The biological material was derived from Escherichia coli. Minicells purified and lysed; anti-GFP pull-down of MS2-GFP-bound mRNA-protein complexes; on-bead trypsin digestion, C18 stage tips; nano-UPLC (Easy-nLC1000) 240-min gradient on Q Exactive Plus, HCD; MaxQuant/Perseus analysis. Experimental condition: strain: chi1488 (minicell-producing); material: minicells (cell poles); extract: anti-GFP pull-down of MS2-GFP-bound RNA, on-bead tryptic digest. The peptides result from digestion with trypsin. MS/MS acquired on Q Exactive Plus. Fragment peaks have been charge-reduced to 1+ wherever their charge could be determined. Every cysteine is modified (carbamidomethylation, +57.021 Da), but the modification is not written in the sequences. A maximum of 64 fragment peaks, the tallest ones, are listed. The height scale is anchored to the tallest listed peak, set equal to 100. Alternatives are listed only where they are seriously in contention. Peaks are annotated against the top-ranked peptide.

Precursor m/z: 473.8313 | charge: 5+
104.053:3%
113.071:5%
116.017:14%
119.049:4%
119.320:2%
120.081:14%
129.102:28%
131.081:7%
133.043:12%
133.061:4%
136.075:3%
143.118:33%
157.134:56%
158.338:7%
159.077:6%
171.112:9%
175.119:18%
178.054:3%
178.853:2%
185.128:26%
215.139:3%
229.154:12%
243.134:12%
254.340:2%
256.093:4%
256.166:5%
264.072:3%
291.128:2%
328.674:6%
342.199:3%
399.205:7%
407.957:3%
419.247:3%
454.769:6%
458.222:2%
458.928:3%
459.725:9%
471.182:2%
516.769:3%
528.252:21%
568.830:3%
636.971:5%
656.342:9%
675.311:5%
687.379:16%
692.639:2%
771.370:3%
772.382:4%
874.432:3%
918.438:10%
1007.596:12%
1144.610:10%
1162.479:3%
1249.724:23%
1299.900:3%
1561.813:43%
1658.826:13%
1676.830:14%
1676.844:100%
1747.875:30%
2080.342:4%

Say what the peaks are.
175.119 y1 +R
399.205 y3 +SH
528.252 y4 +E
656.342 y5 +K
328.674 y5^2
771.370 y6 +D
918.438 y7 +F
459.725 y7^2
1144.610 y9 +LI
687.379 y11^2 +TK
1561.813 y13 +GM
1676.844 y14 +D
1747.875 y15 +A
874.432 y15^2
185.128 b2 +AI
256.166 b3 +A
458.222 b5 +SD
1658.826 y14-18
157.134 a2
131.081 internal AS-28
159.077 internal AS
104.053 immonium M
120.081 immonium F
133.043 immonium C(cam)

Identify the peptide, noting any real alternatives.
1. AIASDCADGMTKLIFDKESHR | 99%